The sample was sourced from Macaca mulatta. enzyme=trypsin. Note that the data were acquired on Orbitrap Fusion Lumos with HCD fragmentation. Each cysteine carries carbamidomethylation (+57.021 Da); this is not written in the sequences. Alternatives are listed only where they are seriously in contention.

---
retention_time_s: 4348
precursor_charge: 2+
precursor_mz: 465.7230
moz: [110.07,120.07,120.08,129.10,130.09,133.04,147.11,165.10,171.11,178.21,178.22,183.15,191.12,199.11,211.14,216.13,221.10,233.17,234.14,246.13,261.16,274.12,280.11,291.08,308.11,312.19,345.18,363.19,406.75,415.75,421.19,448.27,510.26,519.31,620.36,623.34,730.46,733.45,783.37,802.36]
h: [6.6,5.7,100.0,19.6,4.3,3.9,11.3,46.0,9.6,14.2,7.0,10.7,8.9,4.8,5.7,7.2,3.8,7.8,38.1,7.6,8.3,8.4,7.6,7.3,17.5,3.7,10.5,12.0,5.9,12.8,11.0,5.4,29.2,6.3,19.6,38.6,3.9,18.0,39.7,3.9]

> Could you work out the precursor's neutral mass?
It comes to 929.431 Da, via (m/z − 1.00728) × 2.

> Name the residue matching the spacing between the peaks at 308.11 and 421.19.
The residue mass of leucine or isoleucine (L/I) is 113.08, which matches the gap of 113.08.

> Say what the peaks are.
m/z 120.08: imm F
m/z 129.10: y1-H2O
m/z 130.09: y1-NH3
m/z 133.04: imm C(cam)
m/z 147.11: y1
m/z 216.13: y2-H2O
m/z 233.17: int LF-CO
m/z 234.14: y2
m/z 246.13: int CL-CO
m/z 261.16: int LF
m/z 274.12: int CL
m/z 280.11: a2
m/z 308.11: b2
m/z 345.18: y3-H2O
m/z 363.19: y3
m/z 421.19: b3
m/z 510.26: y4
m/z 623.34: y5
m/z 783.37: y6

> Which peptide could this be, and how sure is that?
FCLFESK
Conf.: 99%

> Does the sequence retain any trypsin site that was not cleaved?
The peptide contains none.

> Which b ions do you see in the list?
b2 and b3.

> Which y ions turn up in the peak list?
y1, y2, y3, y4, y5 and y6.